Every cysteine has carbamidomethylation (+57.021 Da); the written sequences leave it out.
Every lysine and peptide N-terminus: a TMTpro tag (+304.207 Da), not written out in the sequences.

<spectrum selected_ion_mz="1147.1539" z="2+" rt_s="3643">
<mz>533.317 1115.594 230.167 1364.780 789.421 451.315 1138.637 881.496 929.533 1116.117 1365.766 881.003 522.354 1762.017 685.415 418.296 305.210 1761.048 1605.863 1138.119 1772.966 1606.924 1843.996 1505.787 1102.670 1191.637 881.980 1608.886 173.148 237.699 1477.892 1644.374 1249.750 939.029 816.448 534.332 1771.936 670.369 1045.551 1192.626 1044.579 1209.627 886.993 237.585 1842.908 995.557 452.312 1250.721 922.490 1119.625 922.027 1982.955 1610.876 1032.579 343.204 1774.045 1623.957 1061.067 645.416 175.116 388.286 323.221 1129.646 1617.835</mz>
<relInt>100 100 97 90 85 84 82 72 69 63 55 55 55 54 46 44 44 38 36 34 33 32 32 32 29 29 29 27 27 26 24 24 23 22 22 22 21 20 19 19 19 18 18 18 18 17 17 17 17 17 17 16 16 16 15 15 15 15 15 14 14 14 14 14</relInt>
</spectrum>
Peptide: LDHKFDLMYAK - 99%
Chemical formula: C88[13C]21H172N18[15N]6O26S; Theoretical neutral mass: 2292.3122 Da; Precursor error: -8.3 ppm; Bonds covered: 10 of 10; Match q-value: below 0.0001; Order taken from the database: none
Peaks accounted for:
- 305.210: whole tag
- 418.296: b1
- 451.315: y1
- 522.354: y2
- 533.317: b2
- 670.369: b3
- 685.415: y3
- 816.448: y4
- 881.003: y9++
- 929.533: y5
- 1044.579: y6
- 1102.670: b4
- 1138.637: prec-NH3++
- 1191.637: y7
- 1249.750: b5
- 1364.780: b6
- 1477.892: b7
- 1606.924: y8-NH3
- 1608.886: b8
- 1623.957: y8
- 1771.936: b9

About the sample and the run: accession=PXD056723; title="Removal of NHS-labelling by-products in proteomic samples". Organisms in this study: Homo sapiens and Bos taurus. Sample details: strain: Expi293; material: cell line tryptic peptides; treatment: Tris quench. Proteins were cut into peptides with trypsin. How were the spectra acquired? On Orbitrap Ascend, using HCD.